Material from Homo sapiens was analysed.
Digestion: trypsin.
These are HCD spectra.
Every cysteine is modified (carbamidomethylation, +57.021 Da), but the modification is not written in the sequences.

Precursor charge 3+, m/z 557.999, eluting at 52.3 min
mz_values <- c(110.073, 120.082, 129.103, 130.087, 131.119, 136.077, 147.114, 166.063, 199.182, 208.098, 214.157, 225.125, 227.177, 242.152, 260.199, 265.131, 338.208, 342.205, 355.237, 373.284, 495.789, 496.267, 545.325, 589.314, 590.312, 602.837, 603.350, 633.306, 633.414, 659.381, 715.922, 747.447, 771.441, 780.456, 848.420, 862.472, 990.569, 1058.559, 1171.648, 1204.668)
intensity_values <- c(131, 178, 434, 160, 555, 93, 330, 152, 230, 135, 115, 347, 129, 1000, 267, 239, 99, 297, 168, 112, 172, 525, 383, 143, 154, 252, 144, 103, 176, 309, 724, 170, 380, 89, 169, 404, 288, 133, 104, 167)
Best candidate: LQLLDVKN[+0.9840]NPYLIK, 0.95
Formula: C78H130N18O22 | Theoretical neutral mass: 1670.9607 Da | Bonds covered: 10 of 13 | Protein: Protein VAC14 homolog (VAC14, Q08AM6) | Location: 682-695 | Taxon: Homo sapiens
Identified fragments:
m/z 242.152: b2
m/z 715.922: y12^2
m/z 129.103: y1-H2O
m/z 862.472: y7
m/z 545.325: y9^2
m/z 771.441: y13-NH3^2
m/z 225.125: b2-NH3
m/z 147.114: y1
m/z 659.381: y11^2
m/z 342.205: int. LLD
m/z 990.569: y8
m/z 260.199: y2
m/z 602.837: y10^2
m/z 199.182: int. LL-CO
m/z 495.789: y8^2
m/z 747.447: y6
m/z 355.237: b3
m/z 1204.668: y10
m/z 130.087: y1-NH3
m/z 227.177: int. LL
m/z 214.157: a2
m/z 373.284: y3
m/z 338.208: b3-NH3
m/z 136.077: Imm-Y